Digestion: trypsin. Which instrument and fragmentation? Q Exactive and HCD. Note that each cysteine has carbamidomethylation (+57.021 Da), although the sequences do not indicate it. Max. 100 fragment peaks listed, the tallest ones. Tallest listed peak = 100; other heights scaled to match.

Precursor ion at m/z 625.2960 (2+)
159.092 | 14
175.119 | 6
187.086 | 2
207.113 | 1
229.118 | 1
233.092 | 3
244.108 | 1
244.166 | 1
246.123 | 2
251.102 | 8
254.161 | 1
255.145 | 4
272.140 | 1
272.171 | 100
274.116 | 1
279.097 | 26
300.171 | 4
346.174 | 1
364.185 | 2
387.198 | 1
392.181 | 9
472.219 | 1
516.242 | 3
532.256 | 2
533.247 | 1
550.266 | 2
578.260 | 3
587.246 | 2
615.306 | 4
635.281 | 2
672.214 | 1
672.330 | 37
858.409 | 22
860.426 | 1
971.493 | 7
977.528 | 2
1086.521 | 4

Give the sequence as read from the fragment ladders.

Neutral precursor mass: 1248.577 Da, from m/z 625.2960 at charge 2+.

y series, read from the C-terminus, beginning at water plus a proton (19.018):
y1 175.119: +156.101 = R
y2 272.171: +97.052 = P
y3 387.198: +115.027 = D
y4 516.242: +129.044 = E
y5 615.306: +99.064 = V
y6 672.330: +57.024 = G
y7 858.409: +186.079 = W
y8 971.493: +113.084 = L/I
y9 1086.521: +115.028 = D
Delta (MH+ - last y): 163.06 = Y

The b-ion series, read from the N-terminus, with a start of 1.007 (one proton):
b2 279.097: +278.090 = perhaps D + Y, or F + M, or M + M(+15.99) (order unknown)
b3 392.181: +113.084 = L/I
b4 578.260: +186.079 = W
b5 635.281: +57.021 = G

Sequence matched: YDLWGVEDPR (theoretical mass 1248.578 Da). These steps cannot tell L from I.

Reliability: 99%
Peak annotations: 175.119 [y1+] | 272.171 [y2+] | 387.198 [y3+] | 516.242 [y4+] | 615.306 [y5+] | 672.330 [y6+] | 858.409 [y7+] | 971.493 [y8+] | 1086.521 [y9+] | 279.097 [b2+] | 392.181 [b3+] | 578.260 [b4+] | 635.281 [b5+] | 254.161 [y2-H2O+] | 255.145 [y2-NH3+] | 251.102 [a2+] | 364.185 [a3+] | 550.266 [a4+] | 229.118 [internal DL] | 244.108 [internal WG] | 300.171 [internal LW] | 472.219 [internal DLWG] | 159.092 [immonium W]